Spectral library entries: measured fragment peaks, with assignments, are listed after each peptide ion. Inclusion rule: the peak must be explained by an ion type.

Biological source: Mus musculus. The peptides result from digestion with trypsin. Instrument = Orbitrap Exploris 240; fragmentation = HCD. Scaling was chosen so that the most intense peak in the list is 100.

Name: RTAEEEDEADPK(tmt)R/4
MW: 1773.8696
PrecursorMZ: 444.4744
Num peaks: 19
112.087 10 immonium R-NH3
158.092 8 y(1)-NH3
175.119 60 y(1)
230.170 15 intact tag
258.156 7 b(2)
301.198 13 a(3)
315.218 100 y(3)++
329.193 23 b(3)
372.731 6 y(4)++
408.250 15 y(5)++
430.239 10 a(4)
458.235 36 b(4)
472.771 19 y(6)++
530.284 36 y(7)++
559.283 13 a(5)
585.800 7 y(8)-H2O++
587.277 19 b(5)
594.805 8 y(8)++
612.402 6 y(3)-NH3
Certainty: 99%